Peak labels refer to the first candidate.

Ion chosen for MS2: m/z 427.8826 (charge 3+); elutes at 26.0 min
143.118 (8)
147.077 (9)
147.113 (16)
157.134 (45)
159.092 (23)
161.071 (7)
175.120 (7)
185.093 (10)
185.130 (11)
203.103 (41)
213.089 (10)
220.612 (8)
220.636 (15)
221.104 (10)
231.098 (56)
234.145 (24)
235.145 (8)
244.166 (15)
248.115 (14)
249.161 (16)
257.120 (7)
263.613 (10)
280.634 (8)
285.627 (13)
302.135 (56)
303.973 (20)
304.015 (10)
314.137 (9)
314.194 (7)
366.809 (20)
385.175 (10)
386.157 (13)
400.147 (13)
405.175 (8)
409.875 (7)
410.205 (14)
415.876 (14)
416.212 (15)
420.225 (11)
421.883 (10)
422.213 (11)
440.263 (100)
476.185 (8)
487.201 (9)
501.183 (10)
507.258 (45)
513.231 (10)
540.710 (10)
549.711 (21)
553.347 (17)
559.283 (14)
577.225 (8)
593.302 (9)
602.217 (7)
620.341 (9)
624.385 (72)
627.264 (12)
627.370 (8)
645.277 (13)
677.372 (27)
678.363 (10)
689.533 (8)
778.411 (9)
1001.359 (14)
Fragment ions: {"y1": 147.113, "immonium W": 159.092, "y2": 234.145, "b2-H2O": 248.115, "b3-H2O": 385.175, "b3-NH3": 386.157, "y3": 420.225, "p-H2O+++": 421.883, "p-NH3+++": 422.213, "b4-NH3": 487.201, "y4": 507.258, "y5": 620.341, "b6-NH3": 645.277, "y7": 778.411}
Plausible peptides: {"QHHTTGLSWSK": 0.99}
Mods: none; Calculated mass: 1280.6262 Da; Error: -0.2 ppm; Protein match: Adenylyl cyclase-associated protein (cap1, Q6YBS2); Protein positions: 196-206
Likely interfering peptide: TEALPPAR/2 at m/z 427.74, with y1 175.120, b2 231.098, b3 302.135, y4 440.263, y5 553.347, y6 624.385

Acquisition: The sample derives from Danio rerio. Study of the role of Bbs1/BBSome in zebrafish photoreceptor outer segment protein composition. Outer segments were mechanically isolated and sucrose-gradient enriched from adult (5 month) zygotic bbs1 mutants and wild-type sibling controls (4 pooled samples each) and analysed by label-free quantitative proteomics. Outer segments isolated from dissected retinae, sucrose gradient enrichment, iST kit digestion (trypsin), iRT spike-in; nanoLC C18 (M-Class) on Q Exactive HF-X, DDA top20 HCD, label-free quantification. Conditions of this sample: material: photoreceptor outer segments (retina); genotype: bbs1 knockout; time: adult, 5 months; extract: sucrose gradient enriched outer segments. Proteins were proteolysed with trypsin. Peptide fragmentation: HCD.